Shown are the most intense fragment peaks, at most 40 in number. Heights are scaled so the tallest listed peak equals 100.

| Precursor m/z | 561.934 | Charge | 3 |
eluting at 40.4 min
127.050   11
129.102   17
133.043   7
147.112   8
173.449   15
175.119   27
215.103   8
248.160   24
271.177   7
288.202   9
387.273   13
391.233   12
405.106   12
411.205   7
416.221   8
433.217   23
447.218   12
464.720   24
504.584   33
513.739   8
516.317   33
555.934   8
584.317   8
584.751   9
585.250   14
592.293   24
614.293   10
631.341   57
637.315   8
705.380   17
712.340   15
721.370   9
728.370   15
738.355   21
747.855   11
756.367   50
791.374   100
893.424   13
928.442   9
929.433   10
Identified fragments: y1 175.119, y2 288.202, y3 387.273, y4 516.317, y5 631.341, y6 791.374, y7 928.442, y7++ 464.720, y10++ 614.293, y13+++ 504.584, b8 756.367, b9 893.424, b9++ 447.218, b11++ 584.751, y2-NH3 271.177, y13-NH3++ 747.855, b7-H2O 637.315, b8-H2O 738.355, a8 728.370, precursor-H2O+++ 555.934, int C(+57.02)DE 405.106, C(cam) immonium 133.043
First choice: GDGARPTTHC(+57.02)DEVLR
ID confidence: 99%
Modified residues: carbamidomethylation on C10 | Elemental formula: C67H110N24O25S | Matched intensity: 67% | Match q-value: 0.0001 | Protein match: TELO2-interacting protein 2 (TTI2, Q6NXR4)

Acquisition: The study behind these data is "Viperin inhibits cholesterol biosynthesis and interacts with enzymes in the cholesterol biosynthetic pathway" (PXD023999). Sample: Homo sapiens. Sample details: strain: HEK293T; material: cells; genotype: 3x-FLAG-viperin overexpression; treatment: anti-FLAG pull-down; extract: anti-FLAG immunoprecipitation. enzyme=trypsin. For these measurements the instrument was Orbitrap Fusion and fragmentation was done by HCD.